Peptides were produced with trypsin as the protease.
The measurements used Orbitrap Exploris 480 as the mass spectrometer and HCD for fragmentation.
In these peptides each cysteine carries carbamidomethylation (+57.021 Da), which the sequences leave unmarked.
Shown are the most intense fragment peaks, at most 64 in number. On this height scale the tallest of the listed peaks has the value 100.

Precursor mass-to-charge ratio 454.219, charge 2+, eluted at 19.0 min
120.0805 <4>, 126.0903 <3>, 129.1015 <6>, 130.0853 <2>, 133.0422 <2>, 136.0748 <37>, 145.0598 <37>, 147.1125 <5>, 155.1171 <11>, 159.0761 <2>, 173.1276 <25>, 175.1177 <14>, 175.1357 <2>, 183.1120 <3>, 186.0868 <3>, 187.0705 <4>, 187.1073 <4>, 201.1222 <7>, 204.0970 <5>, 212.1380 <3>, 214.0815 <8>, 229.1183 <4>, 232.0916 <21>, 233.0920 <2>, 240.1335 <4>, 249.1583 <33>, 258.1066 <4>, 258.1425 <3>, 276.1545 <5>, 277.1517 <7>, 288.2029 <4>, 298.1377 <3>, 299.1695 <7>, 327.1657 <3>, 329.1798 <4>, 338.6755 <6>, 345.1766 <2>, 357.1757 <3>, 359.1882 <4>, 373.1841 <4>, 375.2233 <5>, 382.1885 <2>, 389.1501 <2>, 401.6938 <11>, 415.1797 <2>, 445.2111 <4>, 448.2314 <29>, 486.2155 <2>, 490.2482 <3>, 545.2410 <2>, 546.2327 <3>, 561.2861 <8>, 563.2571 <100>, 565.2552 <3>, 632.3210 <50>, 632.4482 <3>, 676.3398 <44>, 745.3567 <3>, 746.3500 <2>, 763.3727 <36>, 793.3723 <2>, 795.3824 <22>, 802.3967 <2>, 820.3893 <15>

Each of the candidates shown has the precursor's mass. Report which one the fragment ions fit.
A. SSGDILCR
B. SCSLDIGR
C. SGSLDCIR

Choice C, SGSLDCIR.

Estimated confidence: confident, 99%
Assigned peaks: 175.12 is y1, 288.20 is y2, 448.23 is y3, 563.26 is y4, 676.34 is y5, 338.68 is y5^2, 763.37 is y6, 382.19 is y6^2, 820.39 is y7, 145.06 is b2, 232.09 is b3, 345.18 is b4, 546.23 is y4-NH3, 745.36 is y6-H2O, 746.35 is y6-NH3, 373.18 is y6-H2O^2, 401.69 is y7-H2O^2, 214.08 is b3-H2O, 327.17 is b4-H2O, 204.10 is a3, 445.21 is precursor-H2O^2, 173.13 is internal SL-CO, 183.11 is internal SL-H2O, 201.12 is internal SL, 229.12 is internal LD, 240.13 is internal GSL-H2O, 258.14 is internal GSL, 133.04 is Imm-C(cam)